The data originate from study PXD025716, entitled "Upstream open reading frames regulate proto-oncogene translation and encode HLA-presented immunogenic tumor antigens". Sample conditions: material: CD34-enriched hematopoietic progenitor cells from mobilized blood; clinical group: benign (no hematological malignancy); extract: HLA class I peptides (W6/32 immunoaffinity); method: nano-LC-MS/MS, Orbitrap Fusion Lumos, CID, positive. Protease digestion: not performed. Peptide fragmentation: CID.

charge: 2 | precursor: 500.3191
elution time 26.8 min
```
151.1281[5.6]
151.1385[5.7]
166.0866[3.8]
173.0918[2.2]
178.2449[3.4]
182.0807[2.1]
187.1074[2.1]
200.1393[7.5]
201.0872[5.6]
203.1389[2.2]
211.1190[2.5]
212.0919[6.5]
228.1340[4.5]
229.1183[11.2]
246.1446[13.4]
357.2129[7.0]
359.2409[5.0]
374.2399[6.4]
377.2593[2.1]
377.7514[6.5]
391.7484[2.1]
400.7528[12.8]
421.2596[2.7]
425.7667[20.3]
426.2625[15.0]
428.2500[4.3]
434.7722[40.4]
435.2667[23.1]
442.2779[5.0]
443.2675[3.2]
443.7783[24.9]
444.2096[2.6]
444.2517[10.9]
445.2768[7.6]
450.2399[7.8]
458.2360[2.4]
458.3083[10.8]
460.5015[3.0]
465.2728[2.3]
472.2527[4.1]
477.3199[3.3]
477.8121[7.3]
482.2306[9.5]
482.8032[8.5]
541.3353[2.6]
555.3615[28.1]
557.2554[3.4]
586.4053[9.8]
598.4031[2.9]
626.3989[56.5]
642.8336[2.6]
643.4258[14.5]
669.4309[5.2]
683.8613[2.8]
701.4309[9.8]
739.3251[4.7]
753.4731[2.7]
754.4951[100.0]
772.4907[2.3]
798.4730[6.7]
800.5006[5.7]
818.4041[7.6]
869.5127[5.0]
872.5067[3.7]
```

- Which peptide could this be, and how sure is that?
  - ARTLLAKNL - 99%

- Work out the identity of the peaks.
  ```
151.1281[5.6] [?]
151.1385[5.7] [?]
166.0866[3.8] [?]
173.0918[2.2] [?]
178.2449[3.4] [?]
182.0807[2.1] [?]
187.1074[2.1] [?]
200.1393[7.5] [int. AK]
201.0872[5.6] [?]
203.1389[2.2] [?]
211.1190[2.5] [b2-NH3]
212.0919[6.5] [?]
228.1340[4.5] [y2-H2O]
229.1183[11.2] [y2-NH3]
246.1446[13.4] [y2]
357.2129[7.0] [y3-NH3]
359.2409[5.0] [?]
374.2399[6.4] [y3]
377.2593[2.1] [?]
377.7514[6.5] [b7++]
391.7484[2.1] [?]
400.7528[12.8] [?]
421.2596[2.7] [?]
425.7667[20.3] [b8-H2O++]
426.2625[15.0] [b8-NH3++]
428.2500[4.3] [y4-NH3]
434.7722[40.4] [b8++]
435.2667[23.1] [?]
442.2779[5.0] [b4]
443.2675[3.2] [?]
443.7783[24.9] [?]
444.2096[2.6] [?]
444.2517[10.9] [?]
445.2768[7.6] [y4]
450.2399[7.8] [?]
458.2360[2.4] [?]
458.3083[10.8] [?]
460.5015[3.0] [?]
465.2728[2.3] [?]
472.2527[4.1] [?]
477.3199[3.3] [?]
477.8121[7.3] [?]
482.2306[9.5] [?]
482.8032[8.5] [?]
541.3353[2.6] [y5-NH3]
555.3615[28.1] [b5]
557.2554[3.4] [?]
586.4053[9.8] [?]
598.4031[2.9] [a6]
626.3989[56.5] [b6]
642.8336[2.6] [?]
643.4258[14.5] [?]
669.4309[5.2] [?]
683.8613[2.8] [?]
701.4309[9.8] [?]
739.3251[4.7] [?]
753.4731[2.7] [?]
754.4951[100.0] [b7]
772.4907[2.3] [y7]
798.4730[6.7] [?]
800.5006[5.7] [?]
818.4041[7.6] [?]
869.5127[5.0] [?]
872.5067[3.7] [?]
```

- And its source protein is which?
  Nucleolin (NCL, P19338), residues 392 to 400.

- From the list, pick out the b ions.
  b4, b5, b6, b7 and b8.

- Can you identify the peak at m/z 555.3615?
  What appears at m/z 555.3615 is b5, namely the first 5 residues (ARTLL), charge 1+.

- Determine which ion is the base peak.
  The ion b7 gives the peak at m/z 754.4951; it corresponds to the first 7 residues (ARTLLAK), charge 1+.